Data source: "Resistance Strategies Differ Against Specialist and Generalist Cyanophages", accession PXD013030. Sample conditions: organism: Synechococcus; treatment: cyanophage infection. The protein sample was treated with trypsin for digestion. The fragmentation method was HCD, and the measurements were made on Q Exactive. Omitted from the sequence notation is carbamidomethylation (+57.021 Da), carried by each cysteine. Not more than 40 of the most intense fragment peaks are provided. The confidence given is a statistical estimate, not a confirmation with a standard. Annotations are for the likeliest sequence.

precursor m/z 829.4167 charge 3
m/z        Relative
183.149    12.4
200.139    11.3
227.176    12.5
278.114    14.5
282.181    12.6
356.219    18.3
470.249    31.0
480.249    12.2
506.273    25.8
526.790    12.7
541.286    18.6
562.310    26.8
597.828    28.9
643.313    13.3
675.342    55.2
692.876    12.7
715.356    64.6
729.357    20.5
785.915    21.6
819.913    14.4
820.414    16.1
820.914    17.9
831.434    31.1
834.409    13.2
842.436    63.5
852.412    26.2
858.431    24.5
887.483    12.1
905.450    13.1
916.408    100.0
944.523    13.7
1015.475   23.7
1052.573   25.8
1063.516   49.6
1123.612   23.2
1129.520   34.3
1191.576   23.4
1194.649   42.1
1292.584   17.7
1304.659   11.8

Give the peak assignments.
278.114 (internal-YN), 282.181 (internal-PIA), 470.249 (b8++), 480.249 (y4), 526.790 (b9++), 562.310 (b10++), 597.828 (b11++), 643.313 (y5), 729.357 (b6), 785.915 (b14++), 820.914 (b15-NH3++), 842.436 (b7), 852.412 (y8-CH4SO), 916.408 (y8), 1015.475 (y9), 1052.573 (b9), 1123.612 (b10), 1129.520 (y10), 1194.649 (b11), 1292.584 (y11)

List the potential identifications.
LRNESELPIAAYNVSGEYSM(+15.99)VK
Certainty: 99%